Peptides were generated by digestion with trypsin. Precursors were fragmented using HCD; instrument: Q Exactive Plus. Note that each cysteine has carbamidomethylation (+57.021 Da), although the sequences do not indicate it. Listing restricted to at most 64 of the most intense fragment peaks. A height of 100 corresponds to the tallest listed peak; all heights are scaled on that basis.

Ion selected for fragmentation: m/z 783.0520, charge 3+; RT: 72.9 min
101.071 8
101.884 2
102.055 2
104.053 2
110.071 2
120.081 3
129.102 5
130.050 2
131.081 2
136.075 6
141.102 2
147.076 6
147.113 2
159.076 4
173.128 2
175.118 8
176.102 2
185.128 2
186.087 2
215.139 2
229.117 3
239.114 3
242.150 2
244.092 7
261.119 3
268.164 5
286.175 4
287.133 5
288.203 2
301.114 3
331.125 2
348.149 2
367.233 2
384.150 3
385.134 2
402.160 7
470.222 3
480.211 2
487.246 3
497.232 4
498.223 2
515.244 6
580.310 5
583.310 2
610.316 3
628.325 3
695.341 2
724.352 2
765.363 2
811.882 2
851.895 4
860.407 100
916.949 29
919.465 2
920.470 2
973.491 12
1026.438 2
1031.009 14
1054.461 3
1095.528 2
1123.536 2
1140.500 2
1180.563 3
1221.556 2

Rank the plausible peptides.
1) TGQDLLPMNRPTAQEDEIYR: 99%

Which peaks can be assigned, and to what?
imm. Q 101.071; imm. E 102.055; imm. M 104.053; a2 131.081; imm. Y 136.075; b2 159.076; y1 175.118; internal GQ 186.087; internal DL 229.117; internal QD 244.092; b3 287.133; internal GQD 301.114; b4-H2O 384.150; b4-NH3 385.134; b4 402.160; b5-H2O 497.232; b5-NH3 498.223; b5 515.244; y4 580.310; b6-H2O 610.316; b6 628.325; y5 695.341; y13++ 811.882; y14-NH3++ 851.895; y14++ 860.407; y15++ 916.949; y16++ 973.491; y17++ 1031.009; y19++ 1123.536; y10 1221.556

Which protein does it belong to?
RNA helicase (AXG93_731s1040, A0A176VQJ0), residues 402 to 421.

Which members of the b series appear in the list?
b2, b3, b4, b5 and b6.